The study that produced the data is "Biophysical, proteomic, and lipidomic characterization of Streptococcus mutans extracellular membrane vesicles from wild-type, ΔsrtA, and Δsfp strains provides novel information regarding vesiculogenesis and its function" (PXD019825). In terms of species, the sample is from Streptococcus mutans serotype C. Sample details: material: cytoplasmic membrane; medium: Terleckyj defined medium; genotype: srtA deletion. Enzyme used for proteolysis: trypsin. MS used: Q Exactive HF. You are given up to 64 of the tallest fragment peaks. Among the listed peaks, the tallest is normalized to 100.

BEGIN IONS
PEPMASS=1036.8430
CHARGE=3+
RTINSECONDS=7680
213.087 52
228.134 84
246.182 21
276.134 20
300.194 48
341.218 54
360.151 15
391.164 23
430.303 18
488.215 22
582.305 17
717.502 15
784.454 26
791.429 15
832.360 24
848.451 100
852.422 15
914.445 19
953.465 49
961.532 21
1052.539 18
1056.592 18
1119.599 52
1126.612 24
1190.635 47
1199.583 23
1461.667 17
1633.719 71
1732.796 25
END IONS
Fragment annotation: {"848.451": "y8", "1119.599": "y11", "300.194": "b3", "1190.635": "y12", "784.454": "y8-CH4SO", "488.215": "int(FENP)", "961.532": "y9", "246.182": "y2", "430.303": "y4", "582.305": "b5-H2O", "360.151": "int(PDF)", "791.429": "y7"}
Leading candidate: TVVWNGPMGVFENPDFQAGTIGVM(ox)DAIVK
Estimated confidence: 90%
Lower-ranked matches: none close
Modifications: oxidation on M24
Mass error: -0.8 ppm
Source protein: Phosphoglycerate kinase (pgk, Q8DVV2)
Position in protein: 316-344
Precursor neutral mass: 3107.507 Da